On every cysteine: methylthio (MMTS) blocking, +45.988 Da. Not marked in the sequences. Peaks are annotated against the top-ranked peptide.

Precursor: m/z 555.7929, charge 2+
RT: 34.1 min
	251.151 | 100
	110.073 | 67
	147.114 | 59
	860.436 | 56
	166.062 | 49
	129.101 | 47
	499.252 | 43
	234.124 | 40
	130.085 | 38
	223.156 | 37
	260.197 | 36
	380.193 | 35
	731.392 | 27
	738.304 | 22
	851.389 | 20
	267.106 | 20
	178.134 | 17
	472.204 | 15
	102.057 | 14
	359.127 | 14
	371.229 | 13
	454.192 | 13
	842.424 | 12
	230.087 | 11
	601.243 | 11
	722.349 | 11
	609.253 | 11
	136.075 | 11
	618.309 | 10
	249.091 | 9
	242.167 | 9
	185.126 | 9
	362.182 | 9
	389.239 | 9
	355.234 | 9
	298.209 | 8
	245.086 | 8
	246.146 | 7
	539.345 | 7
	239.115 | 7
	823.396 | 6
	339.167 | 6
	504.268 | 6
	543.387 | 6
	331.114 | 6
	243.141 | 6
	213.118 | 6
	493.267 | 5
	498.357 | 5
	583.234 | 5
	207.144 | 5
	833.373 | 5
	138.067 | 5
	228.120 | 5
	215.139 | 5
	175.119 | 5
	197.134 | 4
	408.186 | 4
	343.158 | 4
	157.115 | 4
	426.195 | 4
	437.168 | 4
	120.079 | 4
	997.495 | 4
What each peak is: 147.114 y1, 260.197 y2, 389.239 y3, 504.268 y4, 618.309 y5, 731.392 y6, 860.436 y7, 997.495 y8, 499.252 y8 2+, 251.151 b2, 380.193 b3, 722.349 b6, 851.389 b7, 426.195 b7 2+, 129.101 y1-H2O, 130.085 y1-NH3, 371.229 y3-H2O, 842.424 y7-H2O, 362.182 b3-H2O, 833.373 b7-H2O, 223.156 a2, 823.396 a7, 239.115 internal HE-CO, 267.106 internal HE, 343.158 internal LND, 472.204 internal ELND, 102.057 immonium E, 110.073 immonium H
Best candidate: LHELNDEIK
Reliability: almost certain, 99%
Other contenders: none
Calculated mass: 1109.5717 Da | Mass error: -0.4 ppm | Explained intensity: 67% | Bond coverage: 8 of 8 | Stretches of unproven order: none

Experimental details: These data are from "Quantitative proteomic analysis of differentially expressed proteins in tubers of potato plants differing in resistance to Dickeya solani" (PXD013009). Sample origin: Solanum tuberosum. Experimental condition: material: tuber tissue. Proteins were cut into peptides with trypsin. Mass spectrometer used: Q Exactive.